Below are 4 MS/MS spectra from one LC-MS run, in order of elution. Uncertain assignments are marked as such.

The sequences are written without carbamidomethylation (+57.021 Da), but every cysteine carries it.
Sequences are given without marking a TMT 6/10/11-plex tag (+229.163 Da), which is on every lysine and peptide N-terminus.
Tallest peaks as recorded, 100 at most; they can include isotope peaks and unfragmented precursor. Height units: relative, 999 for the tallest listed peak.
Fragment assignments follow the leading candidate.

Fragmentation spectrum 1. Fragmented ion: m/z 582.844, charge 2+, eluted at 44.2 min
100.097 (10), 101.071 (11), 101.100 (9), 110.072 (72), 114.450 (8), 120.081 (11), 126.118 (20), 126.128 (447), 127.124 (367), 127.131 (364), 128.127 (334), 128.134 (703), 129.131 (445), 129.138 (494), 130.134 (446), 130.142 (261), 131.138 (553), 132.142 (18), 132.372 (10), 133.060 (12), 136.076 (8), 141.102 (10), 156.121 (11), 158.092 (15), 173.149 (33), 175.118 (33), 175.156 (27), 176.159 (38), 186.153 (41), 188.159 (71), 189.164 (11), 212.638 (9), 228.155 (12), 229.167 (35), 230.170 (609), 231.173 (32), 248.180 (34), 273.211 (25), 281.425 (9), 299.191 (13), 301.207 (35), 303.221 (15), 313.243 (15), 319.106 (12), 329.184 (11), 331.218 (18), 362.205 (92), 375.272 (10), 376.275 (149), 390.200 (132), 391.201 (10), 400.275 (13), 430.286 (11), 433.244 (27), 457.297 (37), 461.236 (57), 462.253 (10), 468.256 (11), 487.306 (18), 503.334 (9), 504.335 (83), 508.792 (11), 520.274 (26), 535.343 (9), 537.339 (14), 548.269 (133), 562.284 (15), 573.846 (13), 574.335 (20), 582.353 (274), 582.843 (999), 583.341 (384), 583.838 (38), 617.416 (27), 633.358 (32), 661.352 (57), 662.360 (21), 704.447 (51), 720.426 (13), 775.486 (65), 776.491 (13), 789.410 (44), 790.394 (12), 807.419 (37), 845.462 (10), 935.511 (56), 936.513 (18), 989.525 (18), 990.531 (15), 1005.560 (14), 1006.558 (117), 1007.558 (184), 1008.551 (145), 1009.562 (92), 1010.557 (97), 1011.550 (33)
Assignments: -
Proposed peptide: none found

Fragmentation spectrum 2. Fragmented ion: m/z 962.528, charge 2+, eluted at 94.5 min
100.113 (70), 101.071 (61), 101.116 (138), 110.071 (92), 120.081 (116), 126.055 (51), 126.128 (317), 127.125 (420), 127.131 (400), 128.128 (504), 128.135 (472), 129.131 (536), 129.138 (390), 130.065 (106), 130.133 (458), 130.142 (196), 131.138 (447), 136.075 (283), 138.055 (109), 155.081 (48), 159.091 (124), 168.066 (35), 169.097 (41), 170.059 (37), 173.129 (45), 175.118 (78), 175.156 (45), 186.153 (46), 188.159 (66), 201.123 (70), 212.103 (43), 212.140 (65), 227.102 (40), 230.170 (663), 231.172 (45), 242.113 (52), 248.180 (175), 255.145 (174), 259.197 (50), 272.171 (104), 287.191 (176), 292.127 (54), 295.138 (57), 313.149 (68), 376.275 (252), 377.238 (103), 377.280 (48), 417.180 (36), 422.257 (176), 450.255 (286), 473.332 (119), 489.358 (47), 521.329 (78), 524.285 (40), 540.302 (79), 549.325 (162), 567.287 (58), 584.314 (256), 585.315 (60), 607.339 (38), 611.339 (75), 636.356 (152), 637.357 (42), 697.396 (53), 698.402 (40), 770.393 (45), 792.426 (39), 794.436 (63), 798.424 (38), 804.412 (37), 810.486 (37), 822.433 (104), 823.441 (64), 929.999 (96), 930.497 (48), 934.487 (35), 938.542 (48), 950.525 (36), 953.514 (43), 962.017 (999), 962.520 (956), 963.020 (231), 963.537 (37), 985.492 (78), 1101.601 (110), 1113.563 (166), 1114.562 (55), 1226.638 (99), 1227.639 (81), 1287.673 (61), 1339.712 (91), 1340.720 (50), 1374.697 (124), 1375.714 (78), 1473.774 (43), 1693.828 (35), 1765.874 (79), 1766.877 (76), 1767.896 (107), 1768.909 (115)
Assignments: -
Proposed peptide: no reliable match

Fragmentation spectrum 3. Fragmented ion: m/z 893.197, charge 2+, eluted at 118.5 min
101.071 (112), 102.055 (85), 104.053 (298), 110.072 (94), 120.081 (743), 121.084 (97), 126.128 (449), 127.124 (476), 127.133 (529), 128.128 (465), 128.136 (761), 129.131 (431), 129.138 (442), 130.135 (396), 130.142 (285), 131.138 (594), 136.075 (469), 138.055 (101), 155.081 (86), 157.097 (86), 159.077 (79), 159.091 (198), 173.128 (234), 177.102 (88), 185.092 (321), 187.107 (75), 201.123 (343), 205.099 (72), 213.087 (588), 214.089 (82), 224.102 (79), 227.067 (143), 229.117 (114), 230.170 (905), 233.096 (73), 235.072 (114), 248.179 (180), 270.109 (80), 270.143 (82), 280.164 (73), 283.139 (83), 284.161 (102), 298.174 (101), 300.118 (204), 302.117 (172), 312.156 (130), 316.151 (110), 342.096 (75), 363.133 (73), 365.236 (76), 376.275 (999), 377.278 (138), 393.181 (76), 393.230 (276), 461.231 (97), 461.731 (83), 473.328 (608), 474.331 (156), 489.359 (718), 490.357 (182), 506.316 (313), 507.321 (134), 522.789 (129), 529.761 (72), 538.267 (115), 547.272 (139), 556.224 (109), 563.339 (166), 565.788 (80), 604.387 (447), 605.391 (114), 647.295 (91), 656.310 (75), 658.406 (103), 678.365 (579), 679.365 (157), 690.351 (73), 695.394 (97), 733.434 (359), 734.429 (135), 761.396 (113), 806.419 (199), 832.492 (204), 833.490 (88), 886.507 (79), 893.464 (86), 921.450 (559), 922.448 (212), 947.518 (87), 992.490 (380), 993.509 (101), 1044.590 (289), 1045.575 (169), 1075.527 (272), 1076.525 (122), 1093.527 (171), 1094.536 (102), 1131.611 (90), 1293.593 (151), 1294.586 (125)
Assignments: -
Proposed peptide: none found

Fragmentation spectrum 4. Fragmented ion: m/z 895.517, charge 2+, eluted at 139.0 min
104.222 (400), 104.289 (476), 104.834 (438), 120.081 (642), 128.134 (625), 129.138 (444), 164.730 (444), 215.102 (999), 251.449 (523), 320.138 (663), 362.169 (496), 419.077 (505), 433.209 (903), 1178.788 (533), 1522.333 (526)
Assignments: 128.134 = tag reporter, 129.138 = tag reporter, 433.209 = y_3
Proposed peptide: QVMALLKDEER (low)

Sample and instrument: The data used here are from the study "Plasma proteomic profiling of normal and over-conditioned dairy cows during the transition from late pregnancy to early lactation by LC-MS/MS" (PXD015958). The sample is from Bos taurus. Plasma proteins reduced (DTT), alkylated (IAA), acetone-precipitated, trypsin-digested, TMT 10plex labelled with a pooled internal standard (126); nano-LC C18 120 min gradient, Q Exactive Plus, positive mode, DDA Top8, HCD. Recorded for this sample: strain: Holstein; material: blood plasma. Proteins were digested with trypsin. Which instrument? Q Exactive Plus.